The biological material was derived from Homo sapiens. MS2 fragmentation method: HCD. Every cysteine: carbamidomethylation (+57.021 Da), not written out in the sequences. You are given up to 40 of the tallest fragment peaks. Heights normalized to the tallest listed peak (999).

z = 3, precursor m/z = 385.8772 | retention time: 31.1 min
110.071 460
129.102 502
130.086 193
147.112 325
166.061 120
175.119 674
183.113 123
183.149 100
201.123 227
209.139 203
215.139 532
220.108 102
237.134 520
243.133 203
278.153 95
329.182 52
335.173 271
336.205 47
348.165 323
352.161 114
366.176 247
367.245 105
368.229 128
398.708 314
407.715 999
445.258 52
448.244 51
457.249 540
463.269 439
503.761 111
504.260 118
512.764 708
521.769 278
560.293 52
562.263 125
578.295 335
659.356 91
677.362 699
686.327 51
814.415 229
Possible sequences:
  LEVHVDKGMK [99%]
Precursor error: -1.7 ppm; Intensity explained: 80%; Bonds covered: 9 of 9; Taxon: Homo sapiens; Precursor neutral mass: 1154.610 Da; Stretches of unproven order: none
Fragment annotation: 407.72: y7 2+; 512.76: y9-H2O 2+; 677.36: y6; 457.25: y8 2+; 215.14: a2; 237.13: internal VH; 129.10: y1-H2O; 110.07: H immonium; 463.27: y4; 578.30: y5; 147.11: y1; 348.17: internal EVH-H2O; 398.71: y7-H2O 2+; 521.77: y9 2+; 335.17: y3; 366.18: internal EVH; 814.42: y7; 209.14: internal VH-CO; 243.13: b2; 130.09: y1-NH3; 352.16: internal HVD; 278.15: y2; 659.36: y6-H2O; 445.26: y4-H2O; 448.24: y8-H2O 2+